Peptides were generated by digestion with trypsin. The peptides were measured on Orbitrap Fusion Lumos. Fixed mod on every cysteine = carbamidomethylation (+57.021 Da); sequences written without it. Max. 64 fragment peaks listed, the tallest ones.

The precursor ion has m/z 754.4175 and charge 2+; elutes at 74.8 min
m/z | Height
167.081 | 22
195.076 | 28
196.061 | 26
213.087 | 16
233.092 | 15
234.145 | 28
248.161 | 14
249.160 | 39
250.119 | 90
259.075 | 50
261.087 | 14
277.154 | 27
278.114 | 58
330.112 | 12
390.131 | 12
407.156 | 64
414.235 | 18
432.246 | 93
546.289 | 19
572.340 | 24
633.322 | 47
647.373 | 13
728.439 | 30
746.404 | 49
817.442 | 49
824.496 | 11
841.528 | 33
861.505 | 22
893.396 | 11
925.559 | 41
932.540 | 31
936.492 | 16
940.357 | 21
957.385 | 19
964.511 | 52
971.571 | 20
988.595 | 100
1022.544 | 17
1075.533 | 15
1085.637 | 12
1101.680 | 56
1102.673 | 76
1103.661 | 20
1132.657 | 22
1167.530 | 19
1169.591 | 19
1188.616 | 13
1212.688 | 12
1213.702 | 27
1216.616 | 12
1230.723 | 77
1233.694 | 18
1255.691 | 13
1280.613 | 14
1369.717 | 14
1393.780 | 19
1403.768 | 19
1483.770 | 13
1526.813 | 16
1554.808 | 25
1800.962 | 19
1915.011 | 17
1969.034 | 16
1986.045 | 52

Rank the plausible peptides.
NYELFLRPNLTK (very high)

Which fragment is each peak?
* 248.16 = y2
* 250.12 = a2
* 261.09 = b2-NH3
* 278.11 = b2
* 390.13 = b3-NH3
* 407.16 = b3
* 572.34 = y5
* 728.44 = y6
* 824.50 = y7-NH3
* 841.53 = y7
* 936.49 = b7
* 971.57 = y8-NH3
* 988.60 = y8
* 1101.68 = y9
* 1213.70 = y10-NH3
* 1230.72 = y10
* 1393.78 = y11
Further peaks fit a co-eluting peptide: EM(+15.99)ANNNERPIIFALSNPTSK, 3+, precursor 754.71. Ions: y2 234.15, y4 432.25, y5 546.29, y6 633.32, y7 746.40, y8 817.44, y9 964.51, y16 1800.96, y17 1915.01, y18 1986.05